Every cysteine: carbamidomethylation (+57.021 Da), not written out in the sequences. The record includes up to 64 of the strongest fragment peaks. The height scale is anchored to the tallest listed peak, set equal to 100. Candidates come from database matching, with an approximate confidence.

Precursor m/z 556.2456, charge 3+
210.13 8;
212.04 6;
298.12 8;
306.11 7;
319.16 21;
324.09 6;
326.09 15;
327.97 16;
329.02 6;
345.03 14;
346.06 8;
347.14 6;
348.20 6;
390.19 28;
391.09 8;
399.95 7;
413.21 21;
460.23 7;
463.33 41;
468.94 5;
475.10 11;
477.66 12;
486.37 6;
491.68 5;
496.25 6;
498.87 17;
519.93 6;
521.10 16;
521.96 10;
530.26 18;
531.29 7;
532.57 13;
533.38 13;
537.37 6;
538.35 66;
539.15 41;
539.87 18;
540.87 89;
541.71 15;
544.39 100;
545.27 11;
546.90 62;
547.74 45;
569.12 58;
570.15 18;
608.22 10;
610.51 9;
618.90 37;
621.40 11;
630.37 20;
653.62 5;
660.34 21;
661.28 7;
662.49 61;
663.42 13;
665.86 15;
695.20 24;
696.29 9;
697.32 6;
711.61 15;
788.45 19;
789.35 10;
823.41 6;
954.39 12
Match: EDVSRPCQSW[+31.9898]AGSR (prob. 0.90)
PTMs: dioxidation on W10
Formula: C66H103N23O26S
Monoisotopic mass: 1665.7165 Da
Error: -0.9 ppm
Share of listed intensity explained: 34%
Protein match: NMDA receptor synaptonuclear signaling and neuronal migration factor (NSMF, Q6X4W1)
Organism: Homo sapiens
Order not fixed by the main ion series: E1-D2, P6-C7, G12-R14
Ion assignments: 319.16 [y3], 326.09 [b3-H2O], 348.20 [y6++], 390.19 [y4], 391.09 [y4 isotope], 413.21 [b4-H2O or y10+++], 475.10 [y12+++], 477.66 [b8-H2O++], 530.26 [b9++], 540.87 [y9++], 608.22 [y5], 618.90 [y10++], 630.37 [b10-H2O++], 662.49 [y11++], 665.86 [b11-H2O++], 695.20 [y6], 696.29 [y6 isotope], 823.41 [y7], 954.39 [b8-H2O]

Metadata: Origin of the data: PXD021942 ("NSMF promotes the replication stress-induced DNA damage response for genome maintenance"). The sample was sourced from Homo sapiens. The sample: strain: HEK293T; material: cell lysate; extract: FLAG-M2 immunoprecipitation, in-gel digest. Digestion of the proteins employed trypsin. The peptide ions were fragmented by CID; the mass spectrometer was Orbitrap Fusion Lumos. Fragment m/z values are accurate only to about 0.5.